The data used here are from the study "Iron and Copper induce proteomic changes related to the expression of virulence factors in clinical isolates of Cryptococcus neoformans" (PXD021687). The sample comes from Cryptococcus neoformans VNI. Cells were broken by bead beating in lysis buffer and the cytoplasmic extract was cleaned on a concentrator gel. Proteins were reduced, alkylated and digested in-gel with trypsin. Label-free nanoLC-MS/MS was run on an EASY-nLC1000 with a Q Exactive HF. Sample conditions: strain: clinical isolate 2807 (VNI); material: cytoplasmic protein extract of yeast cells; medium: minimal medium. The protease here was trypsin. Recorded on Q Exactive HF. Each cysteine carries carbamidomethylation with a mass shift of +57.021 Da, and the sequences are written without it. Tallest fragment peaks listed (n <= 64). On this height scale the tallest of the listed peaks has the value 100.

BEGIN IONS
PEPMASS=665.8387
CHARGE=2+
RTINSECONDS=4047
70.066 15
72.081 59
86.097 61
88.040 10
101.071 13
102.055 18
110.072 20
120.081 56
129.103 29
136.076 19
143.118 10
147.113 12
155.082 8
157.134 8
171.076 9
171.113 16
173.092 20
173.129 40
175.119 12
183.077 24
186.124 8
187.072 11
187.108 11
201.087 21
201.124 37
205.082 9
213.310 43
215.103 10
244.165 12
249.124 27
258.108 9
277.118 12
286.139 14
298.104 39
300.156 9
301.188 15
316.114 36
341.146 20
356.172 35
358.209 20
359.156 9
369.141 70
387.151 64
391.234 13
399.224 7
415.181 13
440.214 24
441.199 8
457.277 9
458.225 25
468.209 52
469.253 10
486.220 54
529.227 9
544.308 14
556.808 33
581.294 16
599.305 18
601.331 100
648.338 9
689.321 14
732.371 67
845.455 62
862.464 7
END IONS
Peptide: EADAVLMGSVGGPK
Confidence: 0.99
Next best: none
Modifications: none
Molecular formula: C56H95N15O20S
Precursor mass error: +2.2 ppm
Matched intensity: 66%
Cleavages seen: 12 of 13
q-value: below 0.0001
Protein match: 3-isopropylmalate dehydrogenase (CNAG_00450, J9VE48)
Residues: 68-81
Order taken from the database: E1-A2
Matched peaks:
y7	601.331
b4-H2O	369.141
y8	732.371
b4	387.151
y9	845.455
imm. L/I	86.097
imm. V	72.081
b5	486.220
b5-H2O	468.209
b3-H2O	298.104
b3	316.114
y1-H2O	129.103
a5	458.225
b2-H2O	183.077
b2	201.087
y4	358.209
a2	173.092
b6	599.305
a1	102.055
int. AV	171.113
b6-H2O	581.294
y3	301.188
imm. P	70.066
int. DAV	286.139
y6	544.308
y2	244.165
y1	147.113
int. SV	187.108
int. AD	187.072
int. AV-CO	143.118
imm. D	88.040
a4	359.156
y5	457.277
int. ADA	258.108
int. GP	155.082
int. DAVL	399.224